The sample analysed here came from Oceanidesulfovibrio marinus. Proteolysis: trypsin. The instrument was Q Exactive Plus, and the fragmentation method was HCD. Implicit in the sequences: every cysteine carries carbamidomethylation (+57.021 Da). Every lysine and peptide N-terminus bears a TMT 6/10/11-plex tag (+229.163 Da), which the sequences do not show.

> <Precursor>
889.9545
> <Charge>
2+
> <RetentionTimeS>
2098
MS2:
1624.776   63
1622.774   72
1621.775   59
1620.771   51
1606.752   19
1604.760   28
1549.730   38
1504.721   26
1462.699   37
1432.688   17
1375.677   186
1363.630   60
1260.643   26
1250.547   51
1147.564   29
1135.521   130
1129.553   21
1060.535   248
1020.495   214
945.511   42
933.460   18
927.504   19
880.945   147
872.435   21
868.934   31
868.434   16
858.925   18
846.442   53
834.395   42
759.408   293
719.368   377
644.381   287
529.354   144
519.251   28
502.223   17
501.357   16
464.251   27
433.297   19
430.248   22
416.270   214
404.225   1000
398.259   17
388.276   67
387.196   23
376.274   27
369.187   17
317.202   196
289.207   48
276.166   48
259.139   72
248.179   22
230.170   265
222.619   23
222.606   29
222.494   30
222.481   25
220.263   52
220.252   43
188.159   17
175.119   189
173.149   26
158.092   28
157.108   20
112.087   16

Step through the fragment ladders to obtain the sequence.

Given a precursor m/z of 889.9545 and a charge of 2+, the neutral mass equals 1777.894 Da.

For the y series, read from the C-terminus and start from water plus a proton (19.018):
y1 175.119: +156.101 = R
y2 276.166: +101.047 = T
y 404.225: +128.059 = possibly Q, or A + G
y 519.251: +115.026 = D
y 719.368: +200.117 = possibly L/I + S, or T + V
y 834.395: +115.027 = D
y 933.460: +99.065 = V
y 1020.495: +87.035 = S
y 1135.521: +115.026 = D
y 1250.547: +115.026 = D
y 1363.630: +113.083 = L/I
y 1462.699: +99.069 = V
Mass difference, last y ion to MH+: 316.20 = S with the terminal +229.16

The b ions, taken from the N-terminus, build up from a proton (1.007):
b1 317.202: +316.195 = S with the terminal +229.16
b2 416.270: +99.068 = V
b3 529.354: +113.084 = L/I
b4 644.381: +115.027 = D
b5 759.408: +115.027 = D
b6 846.442: +87.034 = S
b7 945.511: +99.069 = V
b8 1060.535: +115.024 = D
b9 1147.564: +87.029 = S
b10 1260.643: +113.079 = L/I
b11 1375.677: +115.034 = D
b12 1432.688: +57.011 = G
From the final b ion to the whole peptide (MH+ minus water): 328.20 = unidentified residues

From b 1432.688, y 276.166 and the neutral mass: 71.06 = A

For the matched peptide, SVLDDSVDSLDGATR, the calculated mass is 1777.890 Da. The mass differences alone cannot distinguish L from I.

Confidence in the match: firm
Peak identities: y1 at 175.119 | y2 at 276.166 | y4 at 404.225 | y5 at 519.251 | y7 at 719.368 | y8 at 834.395 | y9 at 933.460 | y10 at 1020.495 | y11 at 1135.521 | y12 at 1250.547 | y13 at 1363.630 | y14 at 1462.699 | b1 at 317.202 | b2 at 416.270 | b3 at 529.354 | b4 at 644.381 | b5 at 759.408 | b6 at 846.442 | b7 at 945.511 | b8 at 1060.535 | b9 at 1147.564 | b10 at 1260.643 | b11 at 1375.677 | b12 at 1432.688 | y1-H2O at 157.108 | y1-NH3 at 158.092 | y2-NH3 at 259.139 | y4-NH3 at 387.196 | y5-NH3 at 502.223 | b2-H2O at 398.259 | b7-H2O at 927.504 | b9-H2O at 1129.553 | a1 at 289.207 | a2 at 388.276 | a3 at 501.357 | precursor-H2O++ at 880.945 | imm(R-NH3) at 112.087 | intact tag at 230.170